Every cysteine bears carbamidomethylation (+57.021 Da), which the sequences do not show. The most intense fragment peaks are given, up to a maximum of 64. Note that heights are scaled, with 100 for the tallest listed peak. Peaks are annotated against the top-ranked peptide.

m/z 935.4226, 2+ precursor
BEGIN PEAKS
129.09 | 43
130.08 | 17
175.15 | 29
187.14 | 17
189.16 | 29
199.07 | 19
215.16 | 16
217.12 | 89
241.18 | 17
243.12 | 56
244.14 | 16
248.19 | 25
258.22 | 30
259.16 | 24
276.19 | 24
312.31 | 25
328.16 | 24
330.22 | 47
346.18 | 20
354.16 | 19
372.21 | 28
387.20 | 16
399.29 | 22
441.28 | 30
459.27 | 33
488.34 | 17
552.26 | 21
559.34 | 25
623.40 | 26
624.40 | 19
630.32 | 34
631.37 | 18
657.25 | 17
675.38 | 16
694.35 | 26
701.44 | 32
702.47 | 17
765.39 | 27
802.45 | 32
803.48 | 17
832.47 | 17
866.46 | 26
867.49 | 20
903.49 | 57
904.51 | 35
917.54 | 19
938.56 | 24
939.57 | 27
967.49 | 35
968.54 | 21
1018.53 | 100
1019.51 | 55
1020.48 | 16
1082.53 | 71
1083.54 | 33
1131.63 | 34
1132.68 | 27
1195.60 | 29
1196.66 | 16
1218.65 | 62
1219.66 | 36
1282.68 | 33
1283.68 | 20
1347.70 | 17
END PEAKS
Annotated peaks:
| m/z | ion |
|---|---|
| 175.15 | y1+ |
| 189.16 | a2+ |
| 199.07 | b2-H2O+ |
| 217.12 | b2+ |
| 330.22 | b3+ |
| 441.28 | b4-H2O+ |
| 459.27 | b4+ |
| 552.26 | y4+ |
| 623.40 | y5+ |
| 657.25 | b6-H2O+ |
| 675.38 | b6+ |
| 694.35 | y6+ |
| 765.39 | y7+ |
| 866.46 | y8+ |
| 903.49 | b8+ |
| 904.51 | b8+ iso1 |
| 967.49 | y9+ |
| 968.54 | y9+ iso1 |
| 1082.53 | y10+ |
| 1083.54 | y10+ iso1 |
| 1195.60 | y11+ |
| 1196.66 | y11+ iso1 |
| 1282.68 | y12+ |
| 1283.68 | y12+ iso1 |
Assignment: SELEESIDTTAAATEM(ox)R (confidence 0.99)
Modified residues: oxidation on M16 | Formula: C74H124N20O34S | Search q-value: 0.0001 | Organism: Exaiptasia diaphana

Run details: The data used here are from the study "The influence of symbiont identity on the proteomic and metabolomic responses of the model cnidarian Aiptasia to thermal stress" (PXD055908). Species: Exaiptasia diaphana. Sample details: material: host tissue fraction (symbionts removed). Protein cleavage by trypsin. Acquisition details: instrument Orbitrap Fusion Lumos, fragmentation HCD. Low-resolution MS/MS; allow 0.5 m/z on fragment masses.